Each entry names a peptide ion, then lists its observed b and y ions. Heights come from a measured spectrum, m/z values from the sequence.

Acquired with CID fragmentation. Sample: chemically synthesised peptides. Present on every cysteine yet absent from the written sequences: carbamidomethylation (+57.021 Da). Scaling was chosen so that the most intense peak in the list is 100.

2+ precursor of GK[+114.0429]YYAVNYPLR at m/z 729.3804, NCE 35
* 288.203/2 <y2>
* 300.167/21 <b2>
* 349.169/2 <b5++>
* 385.256/57 <y3>
* 416.737/2 <y7++>
* 463.230/44 <b3>
* 498.269/2 <y8++>
* 537.256/2 <b8++>
* 548.319/43 <y4>
* 579.801/1 <y9++>
* 626.293/33 <b4>
* 662.362/76 <y5>
* 697.330/33 <b5>
* 700.870/11 <y10++>
* 761.430/52 <y6>
* 796.399/46 <b6>
* 832.468/71 <y7>
* 910.442/18 <b7>
* 995.531/88 <y8>
* 1073.505/43 <b8>
* 1158.594/100 <y9>
* 1170.558/1 <b9>
* 1283.642/7 <b10>

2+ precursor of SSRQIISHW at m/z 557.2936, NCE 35
* 205.097/6 <y1>
* 331.172/5 <b3>
* 342.156/22 <y2>
* 343.203/4 <b6++>
* 386.719/1 <b7++>
* 429.188/32 <y3>
* 455.249/100 <b8++>
* 459.231/4 <b4>
* 470.262/2 <y7++>
* 513.778/3 <y8++>
* 542.272/13 <y4>
* 572.315/15 <b5>
* 655.356/3 <y5>
* 685.399/85 <b6>
* 772.431/58 <b7>
* 783.415/4 <y6>
* 909.490/27 <b8>

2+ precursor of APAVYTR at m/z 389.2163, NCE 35
* 169.097/22 <b2>
* 175.119/6 <y1>
* 240.134/11 <b3>
* 276.167/5 <y2>
* 305.171/7 <y5++>
* 339.203/34 <b4>
* 353.698/100 <y6++>
* 439.230/60 <y3>
* 502.266/2 <b5>
* 538.298/26 <y4>
* 603.314/3 <b6>
* 609.336/65 <y5>
* 706.388/3 <y6>

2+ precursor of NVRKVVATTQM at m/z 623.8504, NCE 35
* 214.119/5 <b2>
* 278.117/22 <y2>
* 348.729/2 <b6++>
* 370.220/10 <b3>
* 379.165/21 <y3>
* 384.248/9 <b7++>
* 434.772/5 <b8++>
* 439.244/8 <y8++>
* 480.212/13 <y4>
* 485.296/14 <b9++>
* 498.315/20 <b4>
* 517.295/14 <y9++>
* 549.325/62 <b10++>
* 551.249/25 <y5>
* 566.829/19 <y10++>
* 597.383/75 <b5>
* 650.318/12 <y6>
* 696.452/100 <b6>
* 749.386/3 <y7>
* 767.489/86 <b7>
* 868.536/52 <b8>
* 877.481/8 <y8>
* 969.584/53 <b9>
* 1033.582/6 <y9>
* 1097.643/1 <b10>

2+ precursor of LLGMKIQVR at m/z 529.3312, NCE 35
* 175.119/5 <y1>
* 227.175/11 <b2>
* 274.187/4 <y2>
* 284.197/19 <b3>
* 322.216/10 <y5++>
* 387.736/9 <y6++>
* 402.246/22 <y3>
* 415.237/6 <b4>
* 416.247/100 <y7++>
* 442.275/1 <b8++>
* 472.789/58 <y8++>
* 515.330/57 <y4>
* 543.332/3 <b5>
* 643.425/43 <y5>
* 656.416/7 <b6>
* 774.465/10 <y6>
* 784.475/3 <b7>
* 831.487/76 <y7>
* 883.543/8 <b8>
* 944.571/2 <y8>

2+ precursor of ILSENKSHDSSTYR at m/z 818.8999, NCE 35
* 314.207/2 <b3>
* 338.182/3 <y2>
* 439.230/4 <y3>
* 443.250/2 <b4>
* 512.757/2 <b9++>
* 526.262/8 <y4>
* 540.757/3 <y9++>
* 557.293/7 <b5>
* 597.779/23 <y10++>
* 613.294/96 <y5>
* 650.312/2 <b12++>
* 662.300/10 <y11++>
* 685.388/11 <b6>
* 705.816/100 <y12++>
* 728.321/30 <y6>
* 762.358/32 <y13++>
* 772.420/14 <b7>
* 865.380/45 <y7>
* 909.479/11 <b8>
* 952.412/100 <y8>
* 1024.506/63 <b9>
* 1080.507/19 <y9>
* 1111.538/4 <b10>
* 1194.550/17 <y10>
* 1198.570/3 <b11>
* 1299.618/3 <b12>
* 1323.592/2 <y11>
* 1410.624/12 <y12>
* 1462.681/5 <b13>

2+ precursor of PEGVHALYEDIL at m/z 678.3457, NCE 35
* 245.186/2 <y2>
* 434.222/1 <b8++>
* 489.255/2 <y4>
* 498.743/4 <b9++>
* 520.251/4 <b5>
* 556.256/100 <b10++>
* 591.289/5 <b6>
* 612.798/39 <b11++>
* 652.319/6 <y5>
* 704.373/13 <b7>
* 765.403/2 <y6>
* 836.440/1 <y7>
* 867.436/8 <b8>
* 973.499/2 <y8>
* 996.479/7 <b9>
* 1111.505/19 <b10>
* 1224.589/2 <b11>

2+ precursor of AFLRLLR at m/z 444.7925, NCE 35
* 175.119/56 <y1>
* 219.113/28 <b2>
* 279.198/4 <y4++>
* 288.203/15 <y2>
* 332.197/4 <b3>
* 335.740/17 <y5++>
* 401.287/49 <y3>
* 409.274/13 <y6++>
* 488.298/21 <b4>
* 557.388/4 <y4>
* 601.382/21 <b5>
* 670.472/7 <y5>
* 714.466/100 <b6>

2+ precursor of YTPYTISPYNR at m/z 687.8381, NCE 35
* 265.118/2 <b2>
* 362.171/1 <b3>
* 525.234/1 <b4>
* 549.278/8 <y4>
* 555.783/100 <y9++>
* 606.306/2 <y10++>
* 626.282/2 <b5>
* 636.310/22 <y5>
* 739.366/7 <b6>
* 749.394/7 <y6>
* 826.398/2 <b7>
* 850.442/9 <y7>
* 1013.505/2 <y8>
* 1110.558/11 <y9>

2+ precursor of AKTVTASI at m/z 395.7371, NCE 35
* 132.102/27 <y1>
* 200.139/49 <b2>
* 200.631/16 <b4++>
* 219.134/100 <y2>
* 290.171/28 <y3>
* 301.187/6 <b3>
* 330.190/17 <b7++>
* 360.219/8 <y7++>
* 400.255/23 <b4>
* 490.287/7 <y5>
* 501.303/40 <b5>
* 572.340/67 <b6>
* 591.335/76 <y6>
* 659.372/89 <b7>
* 719.430/2 <y7>

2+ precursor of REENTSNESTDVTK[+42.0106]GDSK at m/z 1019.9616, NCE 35
* 286.151/1 <b2>
* 349.172/4 <y3>
* 406.193/17 <y4>
* 415.194/7 <b3>
* 529.237/5 <b4>
* 540.264/2 <y10++>
* 576.299/21 <y5>
* 630.284/7 <b5>
* 677.346/37 <y6>
* 717.316/9 <b6>
* 732.316/2 <b13++>
* 755.847/2 <y14++>
* 776.415/67 <y7>
* 812.868/2 <y15++>
* 831.359/11 <b7>
* 845.879/3 <b15++>
* 891.442/13 <y8>
* 903.393/9 <b16++>
* 941.911/1 <y17++>
* 946.909/3 <b17++>
* 960.402/40 <b8>
* 992.490/10 <y9>
* 1047.434/12 <b9>
* 1079.521/22 <y10>
* 1148.481/12 <b10>
* 1208.564/6 <y11>
* 1263.508/100 <b11>
* 1322.607/6 <y12>
* 1362.577/48 <b12>
* 1409.639/6 <y13>
* 1463.625/24 <b13>
* 1510.687/4 <y14>
* 1624.730/4 <y15>
* 1633.730/19 <b14>
* 1690.751/6 <b15>
* 1753.772/2 <y16>
* 1805.778/54 <b16>
* 1892.810/1 <b17>

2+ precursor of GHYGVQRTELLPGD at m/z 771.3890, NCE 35
* 288.119/36 <y3>
* 358.151/2 <b3>
* 401.203/6 <y4>
* 514.241/4 <b5>
* 571.291/8 <b10++>
* 627.833/56 <b11++>
* 642.299/2 <b6>
* 676.359/12 <b12++>
* 704.870/8 <b13++>
* 742.878/3 <y13++>
* 744.377/3 <y7>
* 798.401/1 <b7>
* 899.448/1 <b8>
* 900.479/2 <y8>
* 1028.491/8 <b9>
* 1141.575/15 <b10>
* 1184.627/4 <y11>
* 1254.659/100 <b11>
* 1347.690/6 <y12>

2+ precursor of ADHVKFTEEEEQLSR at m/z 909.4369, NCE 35
* 324.130/18 <b3>
* 375.235/2 <y3>
* 423.199/20 <b4>
* 503.294/5 <y4>
* 551.294/6 <b5>
* 632.336/8 <y5>
* 698.362/13 <b6>
* 722.323/1 <b12++>
* 747.875/9 <y12++>
* 761.379/11 <y6>
* 778.865/2 <b13++>
* 799.410/6 <b7>
* 816.405/100 <y13++>
* 873.918/8 <y14++>
* 890.421/15 <y7>
* 928.452/7 <b8>
* 1019.464/15 <y8>
* 1057.495/7 <b9>
* 1120.512/42 <y9>
* 1186.537/4 <b10>
* 1267.580/76 <y10>
* 1315.580/5 <b11>
* 1395.675/52 <y11>
* 1443.639/2 <b12>
* 1494.743/10 <y12>
* 1556.723/3 <b13>
* 1643.755/2 <b14>